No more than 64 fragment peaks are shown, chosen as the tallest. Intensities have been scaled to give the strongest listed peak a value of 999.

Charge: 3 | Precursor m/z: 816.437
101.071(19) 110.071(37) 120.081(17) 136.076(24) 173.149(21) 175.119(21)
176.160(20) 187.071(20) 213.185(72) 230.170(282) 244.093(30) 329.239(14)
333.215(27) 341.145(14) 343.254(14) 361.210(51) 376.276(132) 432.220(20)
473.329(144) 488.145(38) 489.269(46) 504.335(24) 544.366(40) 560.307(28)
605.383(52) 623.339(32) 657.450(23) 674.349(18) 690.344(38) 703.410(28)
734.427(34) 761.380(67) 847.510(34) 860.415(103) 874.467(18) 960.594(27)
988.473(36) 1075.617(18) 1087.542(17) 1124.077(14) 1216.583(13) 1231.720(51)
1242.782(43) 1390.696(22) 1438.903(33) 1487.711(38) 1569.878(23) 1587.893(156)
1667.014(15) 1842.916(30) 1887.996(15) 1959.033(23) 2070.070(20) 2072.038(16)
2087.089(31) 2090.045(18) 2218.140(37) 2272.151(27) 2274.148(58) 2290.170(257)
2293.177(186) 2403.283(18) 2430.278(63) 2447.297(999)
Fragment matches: 2447.297 [prec], 230.170 [whole tag], 1587.893 [y11], 376.276 [y1], 860.415 [b6], 605.383 [y3], 361.210 [b1], 1231.720 [y8], 489.269 [b2], 1487.711 [b11], 988.473 [b7], 847.510 [y5], 734.427 [y4], 2087.089 [y16], 1842.916 [b14], 560.307 [b3], 960.594 [y6], 333.215 [a1], 504.335 [y2], 1569.878 [y11-H2O], 1959.033 [y15], 2070.070 [y16-NH3], 101.071 [immonium Q], 674.349 [b4], 1075.617 [y7], 1087.542 [b8], 2072.038 [b16], 1887.996 [y14], 1216.583 [b9]
Candidate: [TMT6plex]-MQANADQVERDILETQK[TMT6plex]
Match confidence: 0.99
Elemental formula: C97[13C]8H177N27[15N]2O35S | Monoisotopic mass: 2446.2892 Da | Share of listed intensity explained: 60% | Bonds covered: 15 of 16 | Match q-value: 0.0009 | Measured neutral mass: 2446.289 Da

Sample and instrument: Source organism: Homo sapiens. The sample: material: esophageal biopsy; multiplexed: Barrett's esophagus, paired adjacent normal and non-Barrett's control biopsies. Protease: trypsin. Recorded on Q Exactive HF-X. Peaks come from MaxQuant's processed lists, in which most multiply charged fragments are given as 1+.